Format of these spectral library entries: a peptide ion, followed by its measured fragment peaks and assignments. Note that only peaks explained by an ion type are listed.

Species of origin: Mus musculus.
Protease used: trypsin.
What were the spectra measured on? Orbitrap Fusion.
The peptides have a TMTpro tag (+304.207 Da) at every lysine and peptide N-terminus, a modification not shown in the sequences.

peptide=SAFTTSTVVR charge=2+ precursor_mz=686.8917
120.081	7	F immonium
158.093	13	y1-NH3
175.119	100	y1
257.162	21	y2-NH3
274.188	15	y2
305.215	10	cleaved tag
364.254	6	a1
373.257	11	y3
392.248	20	b1
463.285	21	b2
474.306	13	y4
561.337	8	y5
582.358	5	a3
610.354	37	b3
662.386	14	y6
693.393	8	b4-H2O
711.402	27	b4
763.432	9	y7
794.439	7	b5-H2O
812.449	13	b5
881.470	14	b6-H2O
899.480	10	b6
910.502	17	y8
964.509	6	y9-NH3
972.537	7	a7
981.540	15	y9
982.520	30	b7-H2O
1000.527	10	b7
ID confidence: secure

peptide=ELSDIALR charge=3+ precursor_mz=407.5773
112.087	3	R-NH3 immonium
157.134	18	int(IA-CO)
158.093	13	y1-NH3
175.119	53	y1
185.129	11	int(IA)
201.124	20	int(LS)
229.120	7	int(DI)
271.178	15	y2-NH3
288.204	17	y2
300.157	8	int(DIA)
305.216	19	cleaved tag
342.216	6	y3-NH3
359.242	60	y3
434.259	100	b1
472.326	33	y4
547.343	11	b2
587.354	14	y5
616.365	5	b3-H2O
749.405	11	b4
ID confidence: secure

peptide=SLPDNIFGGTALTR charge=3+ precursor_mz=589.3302
120.081	31	F immonium
175.119	25	y1
213.087	13	int(PD)
327.131	20	int(PDN)
392.247	42	b1
505.332	72	b2
618.359	16	y6
675.379	63	y7
717.413	53	b4
822.449	100	y8
831.454	78	b5
ID confidence: secure

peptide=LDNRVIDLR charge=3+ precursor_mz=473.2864
112.087	2	R-NH3 immonium
158.093	8	y1-NH3
175.119	27	y1
201.124	1	int(ID-CO)
229.119	1	int(ID)
271.152	3	int(NR)
271.177	9	y2-NH3
288.204	100	y2
305.215	2	cleaved tag
328.188	2	int(VID)
370.222	2	int(NRV)
402.240	4	b4²⁺
403.230	3	y3
418.300	6	b1
443.268	9	y7²⁺
483.306	2	int(NRVI)
516.315	2	y4
533.327	12	b2
565.830	9	b7²⁺
615.384	6	y5
ID confidence: secure

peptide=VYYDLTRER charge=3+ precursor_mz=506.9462
136.076	100	Y immonium
175.119	53	y1
215.140	16	int(LT)
281.159	10	y4²⁺
305.216	17	cleaved tag
337.702	79	y5²⁺
376.288	16	a1
395.215	12	y6²⁺
404.284	46	b1
442.163	13	int(YYD)
544.287	19	y4-NH3
567.348	29	b2
657.370	18	y5-NH3
674.397	25	y5
772.397	30	y6-NH3
845.440	18	b4
935.463	17	y7-NH3
952.489	15	y7
1098.525	55	y8-NH3
ID confidence: secure